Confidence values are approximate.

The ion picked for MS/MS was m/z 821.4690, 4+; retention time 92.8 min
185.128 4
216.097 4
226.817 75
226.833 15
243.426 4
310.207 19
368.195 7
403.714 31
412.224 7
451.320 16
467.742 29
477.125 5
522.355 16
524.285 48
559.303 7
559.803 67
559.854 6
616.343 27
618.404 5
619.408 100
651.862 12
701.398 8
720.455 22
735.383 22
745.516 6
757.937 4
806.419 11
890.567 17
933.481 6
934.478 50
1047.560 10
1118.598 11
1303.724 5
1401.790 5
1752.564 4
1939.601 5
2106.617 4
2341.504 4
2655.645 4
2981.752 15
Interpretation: (tmtpro)-SLDDAQIALAVINTTYASQIGLTPAK(tmtpro)
Assignment confidence: 0.90
Could also be: none close
Modifications: a TMTpro tag on the N-terminus and a TMTpro tag on K26
Precursor mass error: +3.1 ppm
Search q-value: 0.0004
Precursor neutral mass: 3281.847 Da
What each peak is: 185.128 = int(IA), 216.097 = int(NT), 310.207 = y3++, 451.320 = y1, 522.355 = y2, 619.408 = y3, 720.455 = y4, 735.383 = b4, 806.419 = b5, 890.567 = y6, 934.478 = b6, 1047.560 = b7, 1118.598 = b8, 1401.790 = b11

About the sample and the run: enzyme=trypsin. MS instrument: Orbitrap Fusion Lumos.